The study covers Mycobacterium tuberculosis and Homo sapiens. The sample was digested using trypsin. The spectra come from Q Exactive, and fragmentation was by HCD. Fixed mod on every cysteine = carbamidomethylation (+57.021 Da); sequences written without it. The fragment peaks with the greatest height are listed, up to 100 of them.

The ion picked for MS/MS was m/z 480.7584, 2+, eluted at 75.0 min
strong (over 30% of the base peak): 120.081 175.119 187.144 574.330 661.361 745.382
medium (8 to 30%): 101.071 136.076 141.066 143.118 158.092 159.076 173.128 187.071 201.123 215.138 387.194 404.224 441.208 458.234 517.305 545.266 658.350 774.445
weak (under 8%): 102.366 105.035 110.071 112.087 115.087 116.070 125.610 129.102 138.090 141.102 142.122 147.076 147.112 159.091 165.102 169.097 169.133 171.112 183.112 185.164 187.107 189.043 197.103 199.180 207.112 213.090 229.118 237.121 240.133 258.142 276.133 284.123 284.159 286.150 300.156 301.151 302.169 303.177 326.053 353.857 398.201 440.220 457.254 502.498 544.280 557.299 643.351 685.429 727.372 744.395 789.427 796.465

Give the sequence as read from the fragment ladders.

Precursor: m/z 480.7584; charge: 2+; neutral mass: 959.502 Da.

y series from the C-terminal end, starting value H2O + H+ (19.018):
y1 175.119: +156.101 = R
y ion 303.177: +128.058 = maybe Q, or A + G; order not shown
y ion 404.224: +101.047 = T
y ion 517.305: +113.081 = L/I
y ion 574.330: +57.025 = G
y ion 661.361: +87.031 = S
y ion 774.445: +113.084 = L/I
Mass difference, last y ion to MH+: 186.06 = maybe W, or A + D, or E + G; order not shown

From a start of one proton (1.007), the b ions read from the N-terminal end:
b ion 187.071: +186.064 = maybe W, or A + D, or E + G; order not shown
b ion 300.156: +113.085 = L/I

So far the sequence reads (186.064 Da)LSGLT(128.058 Da)R, with masses in place of the unread parts. L is written for L/I.

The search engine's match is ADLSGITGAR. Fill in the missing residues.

186.064: AD, 186.064 by calculation
128.058: GA, 128.059 by calculation
Peptide mass: 959.504 Da (calculated).

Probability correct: 99%
Annotated peaks:
661.361  y(7)
574.330  y(6)
175.119  y(1)
404.224  y(4)
774.445  y(8)
187.071  b(2)
158.092  y(1)-17
159.076  a(2)
517.305  y(5)
303.177  y(3)
112.087  immonium R-17
286.150  y(3)-17
300.156  b(3)
258.142  internal LSG
240.133  internal LSG-18
643.351  y(7)-18